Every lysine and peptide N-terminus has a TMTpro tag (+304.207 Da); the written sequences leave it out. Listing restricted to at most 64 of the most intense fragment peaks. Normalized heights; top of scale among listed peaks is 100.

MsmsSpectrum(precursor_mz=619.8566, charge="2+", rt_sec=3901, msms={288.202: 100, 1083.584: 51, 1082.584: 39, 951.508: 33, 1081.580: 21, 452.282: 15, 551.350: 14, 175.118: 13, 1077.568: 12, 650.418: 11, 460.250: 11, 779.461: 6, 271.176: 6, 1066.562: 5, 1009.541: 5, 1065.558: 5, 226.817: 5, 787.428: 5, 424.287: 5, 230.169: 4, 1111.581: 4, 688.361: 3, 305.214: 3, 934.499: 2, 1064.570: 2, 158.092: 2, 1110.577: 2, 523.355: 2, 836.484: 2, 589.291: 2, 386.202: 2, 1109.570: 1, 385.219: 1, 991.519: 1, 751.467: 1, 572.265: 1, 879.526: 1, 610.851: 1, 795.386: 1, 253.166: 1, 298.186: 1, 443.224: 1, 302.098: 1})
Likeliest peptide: FVVEGDLR (high)
Mods: only the fixed ones; Monoisotopic mass: 1237.6991 Da; Mass error: -0.4 ppm; Cleavages seen: 7 of 7; Order not shown by the fragments: none
Peak identities:
175.118	y1
288.202	y2
460.250	y4
589.291	y5
688.361	y6
787.428	y7
452.282	b1
551.350	b2
650.418	b3
779.461	b4
836.484	b5
951.508	b6
158.092	y1-NH3
271.176	y2-NH3
385.219	y3-H2O
386.202	y3-NH3
443.224	y4-NH3
572.265	y5-NH3
424.287	a1
523.355	a2
751.467	a4
610.851	precursor-H2O^2
302.098	int. EGD
305.214	cleaved tag

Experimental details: The digest was prepared with trypsin. Instrument = Orbitrap Fusion Lumos.